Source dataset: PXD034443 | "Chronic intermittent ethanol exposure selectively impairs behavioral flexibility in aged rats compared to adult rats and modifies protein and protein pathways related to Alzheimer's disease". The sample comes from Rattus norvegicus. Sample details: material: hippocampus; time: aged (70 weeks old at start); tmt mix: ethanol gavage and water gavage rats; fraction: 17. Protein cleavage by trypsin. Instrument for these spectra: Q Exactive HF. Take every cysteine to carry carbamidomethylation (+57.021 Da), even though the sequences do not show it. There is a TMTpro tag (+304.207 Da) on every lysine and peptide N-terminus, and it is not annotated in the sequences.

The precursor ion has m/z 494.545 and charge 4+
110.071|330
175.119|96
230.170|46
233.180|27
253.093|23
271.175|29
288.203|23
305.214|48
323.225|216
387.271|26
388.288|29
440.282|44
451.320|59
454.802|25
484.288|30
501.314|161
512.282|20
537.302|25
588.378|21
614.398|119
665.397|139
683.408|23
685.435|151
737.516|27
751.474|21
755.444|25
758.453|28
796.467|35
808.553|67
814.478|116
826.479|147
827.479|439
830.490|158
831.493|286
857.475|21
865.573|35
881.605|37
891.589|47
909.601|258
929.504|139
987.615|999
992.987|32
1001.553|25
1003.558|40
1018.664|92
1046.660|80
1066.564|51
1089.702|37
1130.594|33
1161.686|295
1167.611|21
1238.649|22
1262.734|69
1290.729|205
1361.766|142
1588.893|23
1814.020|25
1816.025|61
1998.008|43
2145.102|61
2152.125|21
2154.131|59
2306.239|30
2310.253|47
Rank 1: KATHDEAINVLR
Confidence: 0.99
PTMs: only the fixed ones
Molecular formula: C74[13C]14H149N21[15N]4O25
Matched intensity: 45%
Backbone bonds with an ion: 11 of 11
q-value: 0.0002
Residues the ladder does not order: none
Fragment annotation:
110.071|330 (H immonium)
175.119|96 (y1)
230.170|46 (n/a)
233.180|27 (n/a)
253.093|23 (HD internal)
271.175|29 (y2-NH3)
288.203|23 (y2)
305.214|48 (whole tag)
323.225|216 (n/a)
387.271|26 (y3)
388.288|29 (n/a)
440.282|44 (n/a)
451.320|59 (n/a)
454.802|25 (n/a)
484.288|30 (y4-NH3)
501.314|161 (y4)
512.282|20 (n/a)
537.302|25 (n/a)
588.378|21 (n/a)
614.398|119 (y5)
665.397|139 (n/a)
683.408|23 (n/a)
685.435|151 (y6)
737.516|27 (b1)
751.474|21 (n/a)
755.444|25 (n/a)
758.453|28 (n/a)
796.467|35 (y7-H2O)
808.553|67 (b2)
814.478|116 (y7)
826.479|147 (n/a)
827.479|439 (n/a)
830.490|158 (n/a)
831.493|286 (n/a)
857.475|21 (n/a)
865.573|35 (n/a)
881.605|37 (a3)
891.589|47 (b3-H2O)
909.601|258 (b3)
929.504|139 (y8)
987.615|999 (n/a)
992.987|32 (n/a)
1001.553|25 (n/a)
1003.558|40 (n/a)
1018.664|92 (a4)
1046.660|80 (b4)
1066.564|51 (y9)
1089.702|37 (n/a)
1130.594|33 (n/a)
1161.686|295 (b5)
1167.611|21 (y10)
1238.649|22 (y11)
1262.734|69 (a6)
1290.729|205 (b6)
1361.766|142 (b7)
1588.893|23 (b9)
1814.020|25 (n/a)
1816.025|61 (n/a)
1998.008|43 (n/a)
2145.102|61 (n/a)
2152.125|21 (n/a)
2154.131|59 (n/a)
2306.239|30 (n/a)
2310.253|47 (n/a)